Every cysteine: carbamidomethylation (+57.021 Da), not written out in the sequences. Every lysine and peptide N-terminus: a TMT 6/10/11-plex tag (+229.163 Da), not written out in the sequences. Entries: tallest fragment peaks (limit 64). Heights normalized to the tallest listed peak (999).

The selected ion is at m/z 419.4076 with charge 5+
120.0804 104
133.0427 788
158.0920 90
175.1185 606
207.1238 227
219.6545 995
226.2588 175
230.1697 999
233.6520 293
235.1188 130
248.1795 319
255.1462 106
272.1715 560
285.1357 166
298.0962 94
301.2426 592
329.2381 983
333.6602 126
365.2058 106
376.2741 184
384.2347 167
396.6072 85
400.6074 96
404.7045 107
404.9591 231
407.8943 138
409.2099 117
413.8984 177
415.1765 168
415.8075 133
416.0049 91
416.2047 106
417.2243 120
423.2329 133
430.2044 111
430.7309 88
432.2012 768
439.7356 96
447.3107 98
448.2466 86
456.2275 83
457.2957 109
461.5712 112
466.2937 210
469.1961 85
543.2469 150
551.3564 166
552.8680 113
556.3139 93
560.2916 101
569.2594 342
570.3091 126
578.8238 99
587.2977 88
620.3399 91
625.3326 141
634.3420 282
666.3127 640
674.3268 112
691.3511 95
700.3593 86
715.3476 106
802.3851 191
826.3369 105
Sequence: VHSGERPFQCPHCPR (confident, 99%)
Modified residues: only the fixed ones
Elemental formula: C86[13C]4H138N29[15N]O24S2
Error: -1.4 ppm
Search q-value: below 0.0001
Protein: Zinc finger protein 581 (ZNF581, Q9P0T4)
Position in protein: 166-180
Taxon: Homo sapiens
Neutral mass: 2092.002 Da
Order not fixed by the main ion series: S3-R6, P7-F8
Fragment assignments: 175.1185 = y1, 272.1715 = y2, 432.2012 = y3, 569.2594 = y4, 285.1357 = y4++, 666.3127 = y5, 333.6602 = y5++, 826.3369 = y6, 543.2469 = y13+++, 329.2381 = b1, 466.2937 = b2, 233.6520 = b2++, 448.2466 = b6++, 570.3091 = b8++, 634.3420 = b9++, 423.2329 = b9+++, 158.0920 = y1-NH3, 255.1462 = y2-NH3, 415.1765 = y3-NH3, 469.1961 = y7-NH3++, 439.7356 = b6-NH3++, 625.3326 = b9-H2O++, 301.2426 = a1, 415.8075 = precursor-H2O^5, 416.0049 = precursor-NH3^5, 207.1238 = internal PH-CO, 235.1188 = internal PH, 298.0962 = internal HC, 430.2044 = internal SGER, 120.0804 = imm F, 133.0427 = imm C(cam), 230.1697 = tag ion, 416.2047 = precursor-NH3^5 isotope

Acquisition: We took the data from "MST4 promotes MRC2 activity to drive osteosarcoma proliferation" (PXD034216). The origin of the sample is Homo sapiens. Conditions of this sample: strain: SaOS-2; material: osteosarcoma cells; tmt mix: MST4 overexpression and empty vector control, three replicates each. For digestion, trypsin was used. How were the spectra acquired? On Orbitrap Fusion, using HCD.